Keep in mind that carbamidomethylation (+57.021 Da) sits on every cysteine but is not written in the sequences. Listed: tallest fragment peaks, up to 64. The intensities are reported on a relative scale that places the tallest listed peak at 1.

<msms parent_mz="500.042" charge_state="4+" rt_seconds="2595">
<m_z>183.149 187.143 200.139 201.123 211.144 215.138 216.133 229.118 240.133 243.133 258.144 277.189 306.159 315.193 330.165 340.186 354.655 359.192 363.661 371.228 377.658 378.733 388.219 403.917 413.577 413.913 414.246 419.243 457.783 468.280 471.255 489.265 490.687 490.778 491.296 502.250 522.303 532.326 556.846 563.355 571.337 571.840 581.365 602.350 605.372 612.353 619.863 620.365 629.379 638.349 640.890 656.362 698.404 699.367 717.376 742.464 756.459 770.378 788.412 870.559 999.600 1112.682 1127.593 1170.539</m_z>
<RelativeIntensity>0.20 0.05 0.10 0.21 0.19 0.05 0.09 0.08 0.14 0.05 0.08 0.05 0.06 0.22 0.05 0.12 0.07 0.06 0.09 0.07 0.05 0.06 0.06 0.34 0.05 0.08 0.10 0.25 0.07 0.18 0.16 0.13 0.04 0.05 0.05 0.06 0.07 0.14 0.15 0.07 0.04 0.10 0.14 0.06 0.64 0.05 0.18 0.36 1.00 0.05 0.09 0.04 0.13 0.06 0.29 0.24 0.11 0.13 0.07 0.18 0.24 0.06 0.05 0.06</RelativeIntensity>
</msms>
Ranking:
- SKTATLDAPLEKIPLLMR, 0.99
Calculated monoisotopic mass: 1996.1391 Da | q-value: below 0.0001 | Protein's organism: Chaetomium thermophilum | Neutral mass: 1996.139 Da | Stretches of unproven order: S1-K2, T3-A4, M17-R18
Fragment assignments:
629.379	y5+
605.372	y10++
403.917	y10+++
717.376	b7+
419.243	y3+
742.464	y6+
999.600	y8+
315.193	y5++
201.123	int(LD-CO)
183.149	int(PL-CO)
211.144	int(PL)
870.559	y7+
468.280	int(PLEK)
471.255	b5-H2O+
556.846	y9++
581.365	int(PLEKI)
532.326	y4+
240.133	int(EK-H2O)
489.265	b5+
698.404	y12++
340.186	int(PLE)
640.890	y11++
216.133	b2+
258.144	int(EK)
229.118	int(LD)
371.228	int(LEK)
788.412	b8+
1112.682	y9+
306.159	y2+
602.350	b6+
699.367	b7-H2O+
388.219	b4+
359.192	b7++
330.165	int(TLD)
490.778	b10-H2O++
612.353	y5-NH3+
491.296	y8-H2O++
215.138	int(TL)
187.143	int(TL-CO)
1127.593	b11+
243.133	int(LE)

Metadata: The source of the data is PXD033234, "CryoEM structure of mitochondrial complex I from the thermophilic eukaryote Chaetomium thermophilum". The origin of the sample is Thermochaetoides thermophila. Mitochondrial complex I was purified from the thermophilic fungus Chaetomium thermophilum for a cryo-EM structure study. A single proteomic run checks the protein composition of the purified complex. Experimental condition: material: purified mitochondrial complex I. Proteins were proteolysed with trypsin. Precursors were fragmented using HCD; instrument: Orbitrap Fusion Lumos.